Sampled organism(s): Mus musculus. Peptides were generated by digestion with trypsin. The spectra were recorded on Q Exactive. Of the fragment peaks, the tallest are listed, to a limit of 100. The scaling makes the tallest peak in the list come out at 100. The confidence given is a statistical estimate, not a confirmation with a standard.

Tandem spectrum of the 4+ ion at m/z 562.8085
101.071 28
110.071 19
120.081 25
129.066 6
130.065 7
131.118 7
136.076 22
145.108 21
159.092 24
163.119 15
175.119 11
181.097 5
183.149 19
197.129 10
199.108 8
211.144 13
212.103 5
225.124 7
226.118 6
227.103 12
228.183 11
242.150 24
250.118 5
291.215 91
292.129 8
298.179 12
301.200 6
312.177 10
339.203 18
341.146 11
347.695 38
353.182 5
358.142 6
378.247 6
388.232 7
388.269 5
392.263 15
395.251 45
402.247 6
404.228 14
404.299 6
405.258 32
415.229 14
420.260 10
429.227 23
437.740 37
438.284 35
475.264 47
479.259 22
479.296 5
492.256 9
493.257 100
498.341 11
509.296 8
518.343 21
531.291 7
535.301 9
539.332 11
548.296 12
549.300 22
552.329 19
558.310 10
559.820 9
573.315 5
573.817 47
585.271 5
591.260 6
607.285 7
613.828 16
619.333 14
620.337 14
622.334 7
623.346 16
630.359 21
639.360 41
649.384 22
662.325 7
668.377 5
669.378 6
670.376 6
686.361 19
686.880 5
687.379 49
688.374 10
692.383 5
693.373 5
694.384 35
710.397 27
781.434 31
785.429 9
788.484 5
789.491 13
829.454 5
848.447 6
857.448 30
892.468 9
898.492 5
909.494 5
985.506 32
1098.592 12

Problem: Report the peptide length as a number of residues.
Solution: Residue count: 17.

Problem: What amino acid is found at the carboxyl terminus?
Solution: Lysine, K.

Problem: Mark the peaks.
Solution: y1 = 291.215, y2 = 438.284, y3 = 552.329, y4 = 639.360, y5 = 710.397, y6 = 781.434, y7 = 909.494, b2 = 395.251, b4 = 623.346, b4 2+ = 312.177, b5 = 694.384, b5 2+ = 347.695, b6 = 857.448, b6 2+ = 429.227, b7 = 985.506, b7 2+ = 493.257, b8 = 1098.592, b9 2+ = 613.828, b10 2+ = 670.376, y3-NH3 = 535.301, y4-NH3 = 622.334, y5-H2O = 692.383, y5-NH3 = 693.373, y7-NH3 = 892.468, a6 = 829.454, precursor-H2O 4+ = 558.310, QL internal = 242.150, YQ internal = 292.129, PMAYQ internal = 591.260, immonium Q = 101.071, immonium H = 110.071, immonium F = 120.081, immonium Y = 136.076, intact tag = 145.108

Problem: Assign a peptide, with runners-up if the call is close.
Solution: [iTRAQ4plex]-IHPMAYQLQLQAASNFK[iTRAQ4plex]
Estimated probability: 99%

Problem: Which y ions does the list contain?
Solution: y1, y2, y3, y4, y5, y6 and y7.

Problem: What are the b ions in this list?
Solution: b2, b4, b5, b6, b7, b8, b9 and b10.

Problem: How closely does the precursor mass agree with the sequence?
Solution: The m/z calculates to 562.8092, so the error is -1.3 ppm.

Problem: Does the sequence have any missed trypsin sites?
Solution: None.